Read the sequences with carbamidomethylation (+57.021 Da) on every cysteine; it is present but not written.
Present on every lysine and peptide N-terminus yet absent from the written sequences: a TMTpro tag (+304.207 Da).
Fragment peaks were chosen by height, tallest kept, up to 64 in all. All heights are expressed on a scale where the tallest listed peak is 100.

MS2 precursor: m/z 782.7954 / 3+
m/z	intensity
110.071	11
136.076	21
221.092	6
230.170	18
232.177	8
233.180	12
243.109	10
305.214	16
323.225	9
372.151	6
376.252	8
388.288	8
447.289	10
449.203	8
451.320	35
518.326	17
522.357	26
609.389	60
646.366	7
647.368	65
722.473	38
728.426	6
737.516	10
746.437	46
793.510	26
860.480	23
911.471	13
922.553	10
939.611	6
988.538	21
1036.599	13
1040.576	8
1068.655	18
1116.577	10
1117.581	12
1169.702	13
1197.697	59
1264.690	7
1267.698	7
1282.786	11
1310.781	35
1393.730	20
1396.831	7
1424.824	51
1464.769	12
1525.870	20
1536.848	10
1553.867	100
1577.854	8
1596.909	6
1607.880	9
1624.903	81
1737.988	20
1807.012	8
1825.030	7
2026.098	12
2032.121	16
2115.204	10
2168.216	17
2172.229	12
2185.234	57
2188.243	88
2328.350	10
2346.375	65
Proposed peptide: KTTEELNEALSAK
Confidence in the match: 99%
Modifications: only the fixed ones
Monoisotopic mass: 2345.3624 Da
Bond coverage: 11 of 12
Observed mass: 2345.364 Da
Order taken from the database: none
Peak identities:
110.071	11	none
136.076	21	none
221.092	6	none
230.170	18	none
232.177	8	none
233.180	12	none
243.109	10	none
305.214	16	cleaved tag
323.225	9	none
372.151	6	none
376.252	8	none
388.288	8	none
447.289	10	none
449.203	8	none
451.320	35	y1
518.326	17	none
522.357	26	y2
609.389	60	y3
646.366	7	none
647.368	65	none
722.473	38	y4
728.426	6	none
737.516	10	b1
746.437	46	none
793.510	26	y5
860.480	23	none
911.471	13	none
922.553	10	y6
939.611	6	b3
988.538	21	none
1036.599	13	y7
1040.576	8	none
1068.655	18	b4
1116.577	10	none
1117.581	12	none
1169.702	13	a5
1197.697	59	b5
1264.690	7	none
1267.698	7	none
1282.786	11	a6
1310.781	35	b6
1393.730	20	none
1396.831	7	a7
1424.824	51	b7
1464.769	12	none
1525.870	20	a8
1536.848	10	b8-NH3
1553.867	100	b8
1577.854	8	none
1596.909	6	a9
1607.880	9	b9-NH3
1624.903	81	b9
1737.988	20	b10
1807.012	8	b11-H2O
1825.030	7	b11
2026.098	12	none
2032.121	16	none
2115.204	10	none
2168.216	17	none
2172.229	12	none
2185.234	57	none
2188.243	88	none
2328.350	10	none
2346.375	65	prec

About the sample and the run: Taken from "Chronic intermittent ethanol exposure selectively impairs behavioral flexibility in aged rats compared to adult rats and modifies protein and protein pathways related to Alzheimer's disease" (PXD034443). The sample material stems from Rattus norvegicus. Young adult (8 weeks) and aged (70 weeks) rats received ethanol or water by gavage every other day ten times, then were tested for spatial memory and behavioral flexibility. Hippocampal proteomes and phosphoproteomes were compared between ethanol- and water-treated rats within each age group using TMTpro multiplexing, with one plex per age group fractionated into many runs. Protein cleavage by trypsin. Mass spectrometer used: Q Exactive HF.